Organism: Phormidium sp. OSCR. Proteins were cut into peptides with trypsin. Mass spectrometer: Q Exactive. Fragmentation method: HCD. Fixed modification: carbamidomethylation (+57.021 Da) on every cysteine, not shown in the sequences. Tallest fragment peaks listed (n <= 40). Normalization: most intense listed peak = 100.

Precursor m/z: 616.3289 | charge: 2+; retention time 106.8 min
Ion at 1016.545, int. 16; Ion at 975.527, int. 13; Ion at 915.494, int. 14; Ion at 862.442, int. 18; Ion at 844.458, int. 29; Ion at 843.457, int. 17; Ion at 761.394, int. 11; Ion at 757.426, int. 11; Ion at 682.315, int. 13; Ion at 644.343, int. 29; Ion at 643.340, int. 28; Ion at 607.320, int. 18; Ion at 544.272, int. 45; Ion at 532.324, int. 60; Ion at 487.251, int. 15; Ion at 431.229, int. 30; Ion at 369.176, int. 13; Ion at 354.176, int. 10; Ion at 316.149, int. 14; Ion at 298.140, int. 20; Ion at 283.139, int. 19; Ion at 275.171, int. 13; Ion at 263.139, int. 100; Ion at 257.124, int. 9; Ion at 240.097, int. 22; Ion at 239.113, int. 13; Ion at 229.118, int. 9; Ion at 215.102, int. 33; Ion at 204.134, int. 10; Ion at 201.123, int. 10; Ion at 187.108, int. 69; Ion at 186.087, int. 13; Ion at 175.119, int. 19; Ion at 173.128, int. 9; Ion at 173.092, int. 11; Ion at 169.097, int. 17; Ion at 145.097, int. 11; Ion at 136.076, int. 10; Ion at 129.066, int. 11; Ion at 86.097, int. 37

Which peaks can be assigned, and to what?
| m/z | ion |
|---|---|
| 175.119 | y1 +R |
| 532.324 | y4 +PFI |
| 761.394 | y6 +ND |
| 862.442 | y7 +T |
| 975.527 | y8 +L |
| 257.124 | b2 +QQ |
| 239.113 | b2-H2O |
| 240.097 | b2-NH3 |
| 682.315 | b6-H2O |
| 607.320 | precursor-H2O^2+ |
| 86.097 | imm(L/I) |

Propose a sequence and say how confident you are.
- QQLTNDPFIR: 90%
Probable second peptide in the scan: DVTASLVGPDAGK, 2+, precursor 615.32. Ions: y2 204.134, b2 215.102, y3 275.171, b3 316.149, y5 487.251, y6 544.272, y7 643.340, y9 843.457